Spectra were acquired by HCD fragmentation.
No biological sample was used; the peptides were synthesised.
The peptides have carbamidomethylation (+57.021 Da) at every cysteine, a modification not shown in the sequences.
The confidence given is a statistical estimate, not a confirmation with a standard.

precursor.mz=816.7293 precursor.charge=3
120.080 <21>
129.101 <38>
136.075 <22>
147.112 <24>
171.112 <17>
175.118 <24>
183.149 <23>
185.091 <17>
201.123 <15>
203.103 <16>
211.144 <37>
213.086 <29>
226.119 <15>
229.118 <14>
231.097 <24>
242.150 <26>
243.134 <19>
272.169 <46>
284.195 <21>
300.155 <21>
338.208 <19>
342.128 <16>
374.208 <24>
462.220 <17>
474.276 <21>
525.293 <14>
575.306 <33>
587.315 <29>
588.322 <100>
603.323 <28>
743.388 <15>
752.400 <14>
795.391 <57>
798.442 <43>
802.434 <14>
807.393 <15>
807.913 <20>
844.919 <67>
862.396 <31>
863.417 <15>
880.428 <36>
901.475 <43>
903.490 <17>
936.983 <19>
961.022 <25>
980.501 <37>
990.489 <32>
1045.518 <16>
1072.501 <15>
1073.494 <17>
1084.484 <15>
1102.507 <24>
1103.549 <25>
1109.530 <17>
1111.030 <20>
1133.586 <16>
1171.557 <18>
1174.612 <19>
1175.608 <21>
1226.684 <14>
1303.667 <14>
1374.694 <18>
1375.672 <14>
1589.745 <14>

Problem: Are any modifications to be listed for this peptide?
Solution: No, none to report.

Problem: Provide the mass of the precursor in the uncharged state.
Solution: (m/z − 1.00728) × 3 = 2447.166 Da.

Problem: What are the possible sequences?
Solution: ETEESALVSQAEALKEENDSLR
Estimated probability: 99%

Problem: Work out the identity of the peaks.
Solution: 175.118 = y1, 203.103 = a2, 213.086 = b2-H2O, 231.097 = b2, 284.195 = internal ALV, 342.128 = b3-H2O, 795.391 = y14^2, 844.919 = y15^2, 862.396 = y7, 901.475 = y16^2, 936.983 = y17^2, 980.501 = y18^2, 990.489 = y8, 1103.549 = y9, 1109.530 = y20^2, 1174.612 = y10, 1175.608 = y10+i, 1303.667 = y11, 1374.694 = y12

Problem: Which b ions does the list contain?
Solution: b2.

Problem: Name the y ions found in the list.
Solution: y1, y7, y8, y9, y10, y11, y12, y14, y15, y16, y17, y18 and y20.

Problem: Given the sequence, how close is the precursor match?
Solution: m/z (calc) = 816.7294; error = -0.1 ppm.